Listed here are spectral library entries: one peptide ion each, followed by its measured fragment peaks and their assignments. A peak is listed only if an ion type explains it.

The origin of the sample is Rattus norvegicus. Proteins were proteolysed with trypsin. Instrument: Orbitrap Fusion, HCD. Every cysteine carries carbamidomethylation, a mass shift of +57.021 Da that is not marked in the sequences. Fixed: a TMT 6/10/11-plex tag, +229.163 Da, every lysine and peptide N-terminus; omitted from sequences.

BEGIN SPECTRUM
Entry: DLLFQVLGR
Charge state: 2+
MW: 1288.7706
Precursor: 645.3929
#m/z	Abund	Ion
120.081	3208	F immonium
157.108	342	y1-H2O
158.092	1817	y1-NH3
175.119	4011	y1
199.180	278	int(LL-CO)
200.139	329	int(QV-CO)
215.114	1259	y2-NH3
227.175	470	int(LL)
228.134	358	int(QV)
230.170	8207	tag ion
232.140	1181	y2
261.160	324	int(LF)
276.134	2324	int(FQ)
328.198	1355	y3-NH3
345.198	6229	b1
345.225	1152	y3
375.203	1087	int(FQV)
389.219	1047	int(LFQ)
427.267	373	y4-NH3
430.287	2091	a2
458.282	4832	b2
488.287	464	int(LFQV)
502.302	351	int(LLFQ)
543.371	1030	a3
555.326	464	y5-NH3
571.366	10000	b3
572.352	1169	y5
636.389	488	p-H2O++
690.440	1156	a4
718.435	6622	b4
719.421	2892	y6
818.498	1414	a5
832.505	2337	y7
846.494	8522	b5
945.585	8364	y8
1058.645	626	b7
END SPECTRUM
Chance of being right: 99%

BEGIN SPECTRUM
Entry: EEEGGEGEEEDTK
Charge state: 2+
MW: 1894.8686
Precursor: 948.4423
#m/z	Abund	Ion
187.071	429	int(EG)
230.170	10000	tag ion
244.093	483	int(EGG)
316.113	273	int(EEG)
331.218	2514	a1
359.213	3683	b1
373.135	283	int(EEGG)
376.276	2467	y1
459.312	307	y2-H2O
460.261	2338	a2
477.324	6109	y2
488.256	3009	b2
589.303	1483	a3
592.350	1409	y3
617.298	2580	b3
674.320	1301	b4
731.342	1424	b5
832.390	926	a6
850.436	820	y5
860.383	1745	b6
917.406	1055	b7
939.440	354	p-H2O++
1018.455	1006	a8
1036.499	712	y7
1046.447	1186	b8
1147.492	706	a9
1175.488	1059	b9
1279.582	595	y10
1304.533	625	b10
1419.560	1451	b11
END SPECTRUM
Chance of being right: 99%

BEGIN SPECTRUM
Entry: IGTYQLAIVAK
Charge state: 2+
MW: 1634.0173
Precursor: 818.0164
#m/z	Abund	Ion
136.075	1169	Y immonium
230.170	10000	tag ion
242.149	288	int(QL)
292.129	778	int(YQ)
313.187	357	int(QLA)
315.259	1796	a1
343.255	1765	b1
376.276	2026	y1
393.176	164	int(TYQ)
400.276	1477	b2
405.212	319	int(YQL)
447.313	1929	y2
450.197	161	int(GTYQ)
473.329	751	a3
483.312	301	b3-H2O
501.324	1821	b3
546.382	1302	y3
636.392	1082	a4
646.376	226	b4-H2O
659.466	696	y4
664.387	1274	b4
730.503	772	y5
764.451	1132	a5
774.437	378	b5-H2O
792.446	3125	b5
843.590	366	y6
877.536	607	a6
905.530	1693	b6
948.570	164	a7
976.567	2123	b7
1061.660	314	a8
1089.650	681	b8
END SPECTRUM
Chance of being right: 99%

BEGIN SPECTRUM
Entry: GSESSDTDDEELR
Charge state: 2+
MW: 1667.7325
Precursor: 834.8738
#m/z	Abund	Ion
157.108	315	y1-H2O
158.092	2405	y1-NH3
175.119	8281	y1
185.056	360	int(SD-H2O)
199.071	453	int(SE-H2O)
203.067	273	int(SD)
217.082	1494	int(SE)
230.170	4707	tag ion
241.082	421	int(EE-H2O)
245.077	1233	int(DE)
259.093	787	int(EE)
259.197	637	a1
271.177	2306	y2-NH3
286.103	520	int(SES-H2O)
287.192	2014	b1
288.203	10000	y2
304.114	284	int(SES)
314.098	526	int(DTD-H2O)
332.109	1230	int(DTD)
346.229	1716	a2
356.109	414	int(DEE-H2O)
360.104	337	int(DDE)
374.120	958	int(DEE)
374.224	1866	b2
391.147	257	int(SESS)
399.234	264	y3-H2O
400.219	342	y3-NH3
417.246	2693	y3
419.141	299	int(ESSD)
447.135	476	int(DTDD)
461.152	361	int(TDDE)
475.272	2495	a3
503.267	4248	b3
528.277	512	y4-H2O
529.262	429	y4-NH3
546.288	8770	y4
562.305	698	a4
572.289	429	b4-H2O
590.299	2471	b4
643.303	322	y5-H2O
644.289	537	y5-NH3
649.337	886	a5
659.321	767	b5-H2O
661.315	6523	y5
677.331	1649	b5
758.331	271	y6-H2O
759.318	416	y6-NH3
774.351	807	b6-H2O
776.339	487	y6
792.357	7354	b6
825.869	1050	p-H2O++
865.411	298	a7
877.389	5483	y7
893.405	574	b7
990.419	734	b8-H2O
992.417	833	y8
1008.431	3132	b8
1079.444	1011	y9
1105.445	811	b9-H2O
1123.457	5649	b9
1166.480	1281	y10
1224.500	570	a10
1252.501	1718	b10
1353.549	930	a11
1381.544	1089	b11
END SPECTRUM
Chance of being right: 99%